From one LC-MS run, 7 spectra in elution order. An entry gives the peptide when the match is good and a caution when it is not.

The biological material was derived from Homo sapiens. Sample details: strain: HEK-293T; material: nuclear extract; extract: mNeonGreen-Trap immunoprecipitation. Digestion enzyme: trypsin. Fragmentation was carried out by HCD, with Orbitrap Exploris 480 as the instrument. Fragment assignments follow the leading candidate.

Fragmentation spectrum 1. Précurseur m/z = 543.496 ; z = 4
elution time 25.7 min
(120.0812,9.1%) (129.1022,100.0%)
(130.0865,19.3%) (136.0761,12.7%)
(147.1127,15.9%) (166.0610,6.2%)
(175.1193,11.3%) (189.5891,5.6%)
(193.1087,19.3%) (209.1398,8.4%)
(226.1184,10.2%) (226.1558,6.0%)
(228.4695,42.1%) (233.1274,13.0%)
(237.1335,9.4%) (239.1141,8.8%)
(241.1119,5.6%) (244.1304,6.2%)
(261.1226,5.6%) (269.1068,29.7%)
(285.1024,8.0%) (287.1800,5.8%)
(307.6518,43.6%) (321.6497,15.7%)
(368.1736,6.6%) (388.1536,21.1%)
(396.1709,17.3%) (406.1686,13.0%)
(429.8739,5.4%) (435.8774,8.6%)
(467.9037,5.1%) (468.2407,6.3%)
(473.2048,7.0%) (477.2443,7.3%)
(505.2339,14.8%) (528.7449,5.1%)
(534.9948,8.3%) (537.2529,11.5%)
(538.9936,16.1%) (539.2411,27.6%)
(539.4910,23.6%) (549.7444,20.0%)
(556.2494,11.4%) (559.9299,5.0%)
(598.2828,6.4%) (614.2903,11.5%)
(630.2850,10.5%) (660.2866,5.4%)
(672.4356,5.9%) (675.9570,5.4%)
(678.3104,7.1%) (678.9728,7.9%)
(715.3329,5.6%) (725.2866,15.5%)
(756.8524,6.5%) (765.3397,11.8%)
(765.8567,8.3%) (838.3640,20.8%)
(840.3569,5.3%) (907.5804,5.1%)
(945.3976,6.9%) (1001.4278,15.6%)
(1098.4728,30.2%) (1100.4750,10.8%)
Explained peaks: 147.1127 y1 +K; 244.1304 y2 +D(-h2o); 725.2866 y6; 838.3640 y7 +L; 1001.4278 y8 +Y; 1098.4728 y9 +P; 549.7444 y9^2; 765.3397 y13^2; 556.2494 y14^3 +H; 269.1068 b2 +HM; 406.1686 b3 +H; 505.2339 b4 +V; 321.6497 b5^2 +H; 945.3976 b8 +TSD; 473.2048 b8^2; 537.2529 b9^2 +K; 559.9299 b14^3; 129.1022 y1-H2O; 130.0865 y1-NH3; 226.1184 y2-H2O; 388.1536 b3-H2O; 528.7449 b9-NH3^2; 715.3329 b12-NH3^2; 241.1119 a2; 538.9936 prec-H2O^4; 539.2411 prec-NH3^4; 209.1398 HV-CO internal; 226.1558 KP internal; 233.1274 PY-CO internal; 237.1335 HV internal; 239.1141 HT internal; 261.1226 PY internal; 368.1736 MHV internal; 136.0761 imm Y; 539.4910 prec-NH3^4 M+1
Peptide call: HMHVHTSDKPYLCKM(ox)CD(-h2o)K, 90%
PTMs: oxidation on M15 and dehydration on D17
Chemical formula: C92H143N27O26S4
Explained intensity: 65%
Backbone bonds with an ion: 12 of 17
Neutral mass: 2169.955 Da

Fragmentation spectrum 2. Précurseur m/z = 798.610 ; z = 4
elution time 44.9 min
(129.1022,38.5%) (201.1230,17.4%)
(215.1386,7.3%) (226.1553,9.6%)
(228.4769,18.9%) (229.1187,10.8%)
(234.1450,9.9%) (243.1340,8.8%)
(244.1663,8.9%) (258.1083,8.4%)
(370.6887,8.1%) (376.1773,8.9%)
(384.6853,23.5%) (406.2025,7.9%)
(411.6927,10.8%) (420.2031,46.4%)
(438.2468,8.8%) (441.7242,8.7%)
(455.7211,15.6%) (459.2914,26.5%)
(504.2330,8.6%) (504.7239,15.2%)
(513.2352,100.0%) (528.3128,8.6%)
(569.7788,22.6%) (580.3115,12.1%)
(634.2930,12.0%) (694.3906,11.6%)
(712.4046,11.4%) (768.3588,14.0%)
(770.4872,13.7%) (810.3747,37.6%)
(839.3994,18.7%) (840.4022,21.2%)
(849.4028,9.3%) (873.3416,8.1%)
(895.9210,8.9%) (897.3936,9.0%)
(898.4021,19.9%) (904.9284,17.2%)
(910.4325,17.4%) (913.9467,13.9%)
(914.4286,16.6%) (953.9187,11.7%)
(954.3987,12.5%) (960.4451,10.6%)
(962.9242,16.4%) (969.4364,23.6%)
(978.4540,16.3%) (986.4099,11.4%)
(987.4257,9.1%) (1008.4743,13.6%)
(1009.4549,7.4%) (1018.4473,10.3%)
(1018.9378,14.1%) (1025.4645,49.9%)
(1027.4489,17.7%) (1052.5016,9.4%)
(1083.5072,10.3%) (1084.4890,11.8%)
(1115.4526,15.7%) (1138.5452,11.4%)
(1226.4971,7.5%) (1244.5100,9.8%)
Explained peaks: 234.1450 y2 +SK; 459.2914 y4 +PK; 810.3747 y7 +PSS(ph); 1052.5016 y9 +LE; 898.4021 y15^2; 962.9242 y16^2 +E; 1027.4489 y17^2 +E; 438.2468 b4; 768.3588 b7 +NSE; 384.6853 b7^2; 839.3994 b8 +A; 420.2031 b8^2; 910.4325 b9 +A; 455.7211 b9^2; 1025.4645 b10 +D; 513.2352 b10^2; 1138.5452 b11 +L; 569.7788 b11^2; 634.2930 b12^2 +E; 129.1022 y1-H2O; 528.3128 y5-H3PO4; 712.4046 y7-H3PO4; 849.4028 y15-H3PO4^2; 953.9187 y16-H2O^2; 954.3987 y16-NH3^2; 978.4540 y17-H3PO4^2; 1018.4473 y17-H2O^2; 1018.9378 y17-NH3^2; 376.1773 b7-NH3^2; 411.6927 b8-NH3^2; 504.2330 b10-H2O^2; 504.7239 b10-NH3^2; 201.1230 DL-CO internal; 215.1386 LE-CO internal; 226.1553 PK internal; 229.1187 DL internal; 243.1340 LE internal; 258.1083 AAD internal
Peptide call: KTAHNSEAADLEESFNEHELEPSS(ph)PKSK, 85%
PTMs: phosphorylation on S24
Chemical formula: C131H204N37O54P
Explained intensity: 69%
Backbone bonds with an ion: 12 of 27
Protein: Isoform 2 of PHD finger protein 6 (PHF6, Q8IWS0-2)
Neutral mass: 3190.411 Da

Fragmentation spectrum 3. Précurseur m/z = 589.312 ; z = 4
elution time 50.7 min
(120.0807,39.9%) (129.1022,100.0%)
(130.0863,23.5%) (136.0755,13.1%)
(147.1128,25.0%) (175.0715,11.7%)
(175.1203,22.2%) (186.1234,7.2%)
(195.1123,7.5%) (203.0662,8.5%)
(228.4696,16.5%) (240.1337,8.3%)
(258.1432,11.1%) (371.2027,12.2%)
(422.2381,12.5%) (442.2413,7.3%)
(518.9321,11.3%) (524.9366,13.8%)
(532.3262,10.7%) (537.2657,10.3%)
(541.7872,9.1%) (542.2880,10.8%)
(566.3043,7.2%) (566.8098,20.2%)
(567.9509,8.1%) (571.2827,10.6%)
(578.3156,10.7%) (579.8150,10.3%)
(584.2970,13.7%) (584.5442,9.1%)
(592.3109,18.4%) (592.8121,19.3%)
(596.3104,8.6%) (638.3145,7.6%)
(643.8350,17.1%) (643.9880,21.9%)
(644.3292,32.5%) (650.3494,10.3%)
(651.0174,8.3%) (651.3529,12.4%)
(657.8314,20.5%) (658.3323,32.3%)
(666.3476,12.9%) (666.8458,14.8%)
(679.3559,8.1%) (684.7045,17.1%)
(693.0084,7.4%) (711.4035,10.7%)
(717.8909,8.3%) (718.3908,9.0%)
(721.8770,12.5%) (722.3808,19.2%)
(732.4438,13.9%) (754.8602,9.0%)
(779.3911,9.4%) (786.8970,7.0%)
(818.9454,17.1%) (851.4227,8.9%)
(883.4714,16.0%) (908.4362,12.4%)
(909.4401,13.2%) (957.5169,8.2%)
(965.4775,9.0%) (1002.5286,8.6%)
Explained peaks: 175.1203 y1 +R; 532.3262 y4 +FIP; 732.4438 y6 +SL; 711.4035 y12^2; 818.9454 y14^2 +SQ; 883.4714 y15^2 +E; 651.0174 y17^3 +GK; 684.7045 y18^3 +T; 203.0662 b2 +DS; 754.8602 b14^2; 571.2827 b6-NH3; 175.0715 a2; 240.1337 VTG-H2O internal; 258.1432 VTG internal; 120.0807 imm F; 651.3529 y17^3 M+1
Peptide call: DSVTGKESQGERPHLSLFIPR via the M+1 peak, 99%
PTMs: none
Chemical formula: C102H165N31O33
Explained intensity: 24%
Backbone bonds with an ion: 10 of 20
Protein: Mitochondrial nucleoid-associated protein 1 (MTNAP1, Q9BSJ5)
Neutral mass: 2353.219 Da (M+1 peak)

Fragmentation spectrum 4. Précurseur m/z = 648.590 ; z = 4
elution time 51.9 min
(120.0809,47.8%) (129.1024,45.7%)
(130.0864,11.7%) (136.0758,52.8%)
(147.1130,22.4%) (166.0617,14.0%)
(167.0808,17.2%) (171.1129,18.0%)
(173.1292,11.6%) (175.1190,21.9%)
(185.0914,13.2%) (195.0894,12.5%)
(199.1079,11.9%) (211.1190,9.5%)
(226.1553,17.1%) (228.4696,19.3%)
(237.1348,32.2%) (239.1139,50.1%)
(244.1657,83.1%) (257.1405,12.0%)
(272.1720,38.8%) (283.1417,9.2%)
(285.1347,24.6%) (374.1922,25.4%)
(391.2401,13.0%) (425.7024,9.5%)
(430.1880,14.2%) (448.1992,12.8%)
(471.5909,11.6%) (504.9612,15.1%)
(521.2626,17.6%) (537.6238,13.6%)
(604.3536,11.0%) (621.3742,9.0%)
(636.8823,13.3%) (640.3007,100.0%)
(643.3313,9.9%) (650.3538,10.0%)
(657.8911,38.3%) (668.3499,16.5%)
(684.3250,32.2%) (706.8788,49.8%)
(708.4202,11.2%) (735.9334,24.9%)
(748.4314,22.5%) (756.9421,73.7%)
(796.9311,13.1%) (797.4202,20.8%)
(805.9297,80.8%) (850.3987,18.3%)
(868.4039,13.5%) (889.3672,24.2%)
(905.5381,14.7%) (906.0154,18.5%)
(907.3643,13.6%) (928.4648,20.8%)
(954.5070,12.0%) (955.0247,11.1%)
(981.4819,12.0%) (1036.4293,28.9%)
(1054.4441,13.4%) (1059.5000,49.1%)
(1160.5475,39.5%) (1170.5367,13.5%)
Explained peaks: 175.1190 y1 +R; 272.1720 y2 +P; 706.8788 y12^2; 471.5909 y12^3; 805.9297 y14^2 +PT; 537.6238 y14^3; 954.5070 y17^2 +PSL; 237.1348 b2 +VH; 374.1922 b3 +H; 521.2626 b4 +F; 684.3250 b5 +Y; 868.4039 b7 +PS; 657.8911 y12-H3PO4^2; 708.4202 y13-H3PO4^2; 756.9421 y14-H3PO4^2; 796.9311 y14-H2O^2; 797.4202 y14-NH3^2; 850.3987 b7-H2O; 425.7024 b7-H2O^2; 167.0808 PS-H2O internal; 171.1129 PT-CO internal; 185.0914 PS internal; 199.1079 PT internal; 257.1405 HF-CO internal; 285.1347 HF internal; 448.1992 HFY internal; 120.0809 imm F; 136.0758 imm Y
Peptide call: VHHFYPSLPTPLLRPSGRPS(ph)PR, 70%; else VHHFYPSLPTPLLRPS(ph)GRPSPR, 10%
Neutral mass: 2590.331 Da

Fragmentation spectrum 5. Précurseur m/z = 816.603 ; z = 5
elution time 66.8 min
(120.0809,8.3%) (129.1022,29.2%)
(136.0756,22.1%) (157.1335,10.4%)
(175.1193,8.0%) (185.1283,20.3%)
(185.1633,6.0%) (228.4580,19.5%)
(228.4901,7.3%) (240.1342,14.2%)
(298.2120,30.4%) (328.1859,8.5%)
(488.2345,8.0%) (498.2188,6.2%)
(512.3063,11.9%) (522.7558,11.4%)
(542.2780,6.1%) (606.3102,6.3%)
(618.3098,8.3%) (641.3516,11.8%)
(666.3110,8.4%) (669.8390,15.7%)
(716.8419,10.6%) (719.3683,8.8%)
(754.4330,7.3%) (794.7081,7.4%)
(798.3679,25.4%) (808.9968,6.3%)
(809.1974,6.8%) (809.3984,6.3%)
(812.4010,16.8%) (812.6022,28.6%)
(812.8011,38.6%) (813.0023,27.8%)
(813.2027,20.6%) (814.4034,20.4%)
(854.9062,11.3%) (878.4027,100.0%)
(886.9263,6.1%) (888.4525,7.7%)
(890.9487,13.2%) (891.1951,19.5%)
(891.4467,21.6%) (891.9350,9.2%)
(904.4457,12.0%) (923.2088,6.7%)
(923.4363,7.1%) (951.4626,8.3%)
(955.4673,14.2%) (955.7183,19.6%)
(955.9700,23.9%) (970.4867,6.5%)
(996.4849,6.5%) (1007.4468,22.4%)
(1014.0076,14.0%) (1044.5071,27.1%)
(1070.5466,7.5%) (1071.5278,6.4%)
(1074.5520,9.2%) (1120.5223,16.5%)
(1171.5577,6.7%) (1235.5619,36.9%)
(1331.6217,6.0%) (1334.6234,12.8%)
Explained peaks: 175.1193 y1 +R; 888.4525 y8; 1074.5520 y10 +SV; 606.3102 y11^2 +H; 970.4867 y17^2; 1014.0076 y18^2 +S; 1070.5466 y19^2 +L; 240.1342 b2-H2O; 498.2188 b4-H2O; 812.4010 prec-H2O^5; 812.6022 prec-NH3^5; 812.8011 prec-NH3^5 M+1; 813.0023 prec-NH3^5 M+2; 813.2027 prec-NH3^5 M+3
Peptide call: EKEEPVVRETGEVVDCHLSDMLQQLHSVNASKPSER via the M+3 peak, 60%
Neutral mass: 4077.979 Da (M+3 peak)

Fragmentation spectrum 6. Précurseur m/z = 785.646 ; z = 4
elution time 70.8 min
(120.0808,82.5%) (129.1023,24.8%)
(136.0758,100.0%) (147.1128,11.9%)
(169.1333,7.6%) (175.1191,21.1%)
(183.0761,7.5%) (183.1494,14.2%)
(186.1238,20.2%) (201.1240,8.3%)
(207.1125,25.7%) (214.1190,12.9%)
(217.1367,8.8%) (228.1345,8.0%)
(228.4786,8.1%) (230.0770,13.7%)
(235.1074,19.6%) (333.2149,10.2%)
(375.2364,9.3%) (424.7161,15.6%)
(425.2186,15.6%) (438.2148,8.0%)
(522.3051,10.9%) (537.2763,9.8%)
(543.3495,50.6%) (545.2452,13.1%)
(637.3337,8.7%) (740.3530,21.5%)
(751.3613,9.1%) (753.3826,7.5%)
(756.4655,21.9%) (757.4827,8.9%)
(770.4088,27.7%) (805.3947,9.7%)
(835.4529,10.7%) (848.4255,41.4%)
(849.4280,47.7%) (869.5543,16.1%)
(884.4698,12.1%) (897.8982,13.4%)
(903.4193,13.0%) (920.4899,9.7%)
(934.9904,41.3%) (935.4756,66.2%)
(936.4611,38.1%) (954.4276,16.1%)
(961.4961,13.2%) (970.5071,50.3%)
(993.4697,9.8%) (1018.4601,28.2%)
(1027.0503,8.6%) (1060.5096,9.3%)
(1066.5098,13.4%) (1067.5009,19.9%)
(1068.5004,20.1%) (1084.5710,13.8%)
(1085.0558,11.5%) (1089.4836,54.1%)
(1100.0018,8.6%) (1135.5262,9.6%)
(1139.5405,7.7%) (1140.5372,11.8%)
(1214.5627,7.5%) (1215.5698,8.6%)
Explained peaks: 147.1128 y1 +K; 333.2149 y3 +SV; 543.3495 y5 +PI; 756.4655 y7 +NV; 869.5543 y8 +L; 884.4698 y23^3; 970.5071 y25^3 +EE; 230.0770 b2 +ND; 897.8982 b15^2; 954.4276 b16^2 +L; 1018.4601 b17^2 +Q; 1100.0018 b18^2 +Y; 1135.5262 b19^2 +A; 129.1023 y1-H2O; 136.0758 imm Y
Peptide call: NDEEQMETHERLPQGLQYALNVPISVK via the M+1 peak, 90%
PTMs: none
Chemical formula: C135H216N38O46S
Explained intensity: 30%
Backbone bonds with an ion: 11 of 26
Protein: Zinc finger protein 148 (ZNF148, Q9UQR1)
Neutral mass: 3138.555 Da (M+1 peak)

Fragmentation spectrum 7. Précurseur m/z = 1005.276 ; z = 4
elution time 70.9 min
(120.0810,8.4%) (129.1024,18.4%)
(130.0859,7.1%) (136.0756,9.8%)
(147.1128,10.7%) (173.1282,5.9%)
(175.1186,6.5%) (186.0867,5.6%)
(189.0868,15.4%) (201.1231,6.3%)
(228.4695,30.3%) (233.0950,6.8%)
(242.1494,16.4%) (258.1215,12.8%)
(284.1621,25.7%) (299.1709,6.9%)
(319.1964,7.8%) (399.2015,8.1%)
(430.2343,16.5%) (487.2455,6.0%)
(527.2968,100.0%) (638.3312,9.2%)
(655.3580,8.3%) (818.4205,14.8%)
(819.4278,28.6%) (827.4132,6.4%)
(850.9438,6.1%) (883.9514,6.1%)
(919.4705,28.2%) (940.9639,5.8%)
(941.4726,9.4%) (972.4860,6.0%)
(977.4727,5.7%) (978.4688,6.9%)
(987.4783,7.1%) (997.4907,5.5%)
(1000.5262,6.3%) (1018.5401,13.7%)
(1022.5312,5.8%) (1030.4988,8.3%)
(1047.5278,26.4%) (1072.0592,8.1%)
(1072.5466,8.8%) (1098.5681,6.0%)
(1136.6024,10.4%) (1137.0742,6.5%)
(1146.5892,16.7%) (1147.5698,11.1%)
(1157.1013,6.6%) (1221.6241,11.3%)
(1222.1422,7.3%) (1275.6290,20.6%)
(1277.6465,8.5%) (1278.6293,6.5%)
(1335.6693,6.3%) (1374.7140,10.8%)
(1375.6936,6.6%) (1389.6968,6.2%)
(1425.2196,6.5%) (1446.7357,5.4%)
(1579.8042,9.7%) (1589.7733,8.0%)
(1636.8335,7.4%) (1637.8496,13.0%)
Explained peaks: 147.1128 y1 +K; 527.2968 y4 +PPW; 655.3580 y5 +Q; 818.4205 y6 +Y; 919.4705 y7 +T; 1047.5278 y8 +Q; 1146.5892 y9 +V; 1275.6290 y10 +E; 638.3312 y10^2; 1374.7140 y11 +V; 1589.7733 y14 +GSA; 1389.6968 y25^2; 1425.2196 y26^2 +A; 1579.8042 y29^2 +PLV; 189.0868 b2 +TS; 430.2343 b4 +LQ; 487.2455 b5 +G; 129.1024 y1-H2O; 130.0859 y1-NH3; 1030.4988 y8-NH3; 284.1621 b3-H2O; 1000.5262 prec-H2O^4; 173.1282 SL-CO internal; 186.0867 QG internal; 201.1231 SL internal; 242.1494 LQ internal; 299.1709 LQG internal; 136.0756 imm Y; 819.4278 y6 M+1
Peptide call: TSLQGLTGTPLVAGSPIRHENAVQGSAVEVQTYQPPWK via the M+1 peak, 90%
PTMs: none
Chemical formula: C178H282N50O56
Explained intensity: 61%
Backbone bonds with an ion: 16 of 37
Protein: Insulin gene enhancer protein ISL-2 (ISL2, Q96A47)
Neutral mass: 4017.075 Da (M+1 peak)